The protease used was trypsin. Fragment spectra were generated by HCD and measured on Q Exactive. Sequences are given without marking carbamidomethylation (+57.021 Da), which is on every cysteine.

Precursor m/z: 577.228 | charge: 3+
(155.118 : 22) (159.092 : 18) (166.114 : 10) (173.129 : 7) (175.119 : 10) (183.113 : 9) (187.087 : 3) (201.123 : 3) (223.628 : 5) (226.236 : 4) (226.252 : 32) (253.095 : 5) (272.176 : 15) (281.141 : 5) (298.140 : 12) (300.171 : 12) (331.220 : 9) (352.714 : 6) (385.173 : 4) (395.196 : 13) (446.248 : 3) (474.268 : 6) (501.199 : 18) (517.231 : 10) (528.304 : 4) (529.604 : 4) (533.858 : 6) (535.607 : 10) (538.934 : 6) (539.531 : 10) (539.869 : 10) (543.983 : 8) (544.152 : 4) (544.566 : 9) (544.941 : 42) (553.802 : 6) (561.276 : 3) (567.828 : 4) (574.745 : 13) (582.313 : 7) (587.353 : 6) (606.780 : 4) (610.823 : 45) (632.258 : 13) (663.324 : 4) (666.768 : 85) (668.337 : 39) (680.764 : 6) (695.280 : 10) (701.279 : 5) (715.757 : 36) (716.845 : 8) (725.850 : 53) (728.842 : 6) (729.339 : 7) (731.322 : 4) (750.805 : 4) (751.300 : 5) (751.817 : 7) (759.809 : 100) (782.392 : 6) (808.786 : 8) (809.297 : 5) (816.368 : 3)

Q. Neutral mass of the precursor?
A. The neutral mass is 1728.662 Da, from (m/z − 1.00728) × 3.

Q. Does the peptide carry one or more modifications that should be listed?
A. Yes, list phosphorylation on S3.

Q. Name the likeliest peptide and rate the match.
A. IWS[+79.9663]DDEDIDDDRR - 99%

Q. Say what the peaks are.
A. 759.809 [y12-H3PO4 2+] | 666.768 [y11-H3PO4 2+] | 715.757 [y11 2+] | 159.092 [imm W] | 272.176 [a2] | 574.745 [y9 2+] | 395.196 [y6 2+] | 632.258 [y10 2+] | 300.171 [b2] | 175.119 [y1] | 539.869 [y12 3+ 13C] | 517.231 [y8 2+] | 166.114 [y2 2+] | 539.531 [y12 3+] | 331.220 [y2] | 544.566 [prec-H3PO4 3+] | 281.141 [y4 2+] | 223.628 [y3 2+] | 561.276 [y4] | 446.248 [y3]